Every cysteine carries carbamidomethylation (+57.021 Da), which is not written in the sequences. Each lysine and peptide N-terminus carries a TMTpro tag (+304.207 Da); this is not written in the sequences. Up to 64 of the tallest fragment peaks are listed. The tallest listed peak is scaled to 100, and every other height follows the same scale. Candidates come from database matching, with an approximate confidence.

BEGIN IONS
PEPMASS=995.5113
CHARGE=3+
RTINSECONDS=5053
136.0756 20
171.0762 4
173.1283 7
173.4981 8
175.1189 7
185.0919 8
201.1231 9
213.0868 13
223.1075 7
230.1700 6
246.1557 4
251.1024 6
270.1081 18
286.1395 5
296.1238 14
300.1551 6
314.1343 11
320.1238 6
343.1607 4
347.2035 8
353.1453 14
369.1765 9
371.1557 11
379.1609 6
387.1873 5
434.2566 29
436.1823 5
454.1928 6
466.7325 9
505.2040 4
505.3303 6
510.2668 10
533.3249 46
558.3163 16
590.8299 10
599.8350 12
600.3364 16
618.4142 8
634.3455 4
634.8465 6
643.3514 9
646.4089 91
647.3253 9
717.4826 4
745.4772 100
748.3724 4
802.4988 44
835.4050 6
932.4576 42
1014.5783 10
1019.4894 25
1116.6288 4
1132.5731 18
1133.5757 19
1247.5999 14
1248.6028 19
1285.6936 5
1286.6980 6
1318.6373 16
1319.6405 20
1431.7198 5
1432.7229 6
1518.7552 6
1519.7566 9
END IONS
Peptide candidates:
- EVIVGPDTTSYSLADLSPSTHYTAR, probability 99%
Mods: only the fixed ones | Calculated monoisotopic mass: 2983.5099 Da | Matched intensity: 84% | Bonds covered: 20 of 24 | Stretches of unproven order: P6-D7, T8-Y11
Ion assignments: y1+ 175.1189, y2+ 246.1557, y3+ 347.2035, y4+ 510.2668, y5+ 647.3253, y6+ 748.3724, y7+ 835.4050, y8+ 932.4576, y8++ 466.7325, y9+ 1019.4894, y10+ 1132.5731, y11+ 1247.5999, y12+ 1318.6373, y13+ 1431.7198, y14+ 1518.7552, b1+ 434.2566, b2+ 533.3249, b3+ 646.4089, b4+ 745.4772, b5+ 802.4988, b7+ 1014.5783, b10-H2O+ 1285.6936, a2+ 505.3303, a3+ 618.4142, a4+ 717.4826, internal-SL-CO 173.1283, internal-SP 185.0919, internal-SL 201.1231, internal-PD 213.0868, internal-SY-CO 223.1075, internal-SY 251.1024, internal-GPD 270.1081, internal-PST 286.1395, internal-PDT-H2O 296.1238, internal-LAD 300.1551, internal-PDT 314.1343, internal-VGPD 369.1765, internal-GPDT 371.1557, internal-SLAD 387.1873, Y immonium 136.0756, y10+ M+1 1133.5757, y11+ M+1 1248.6028, b10-H2O+ M+1 1286.6980, y12+ M+1 1319.6405, y13+ M+1 1432.7229, y14+ M+1 1519.7566

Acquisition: Sample origin: Rattus norvegicus. Conditions of this sample: material: whole brain. Peptides were generated by digestion with trypsin. MS2 spectra: HCD, acquired on Orbitrap Fusion.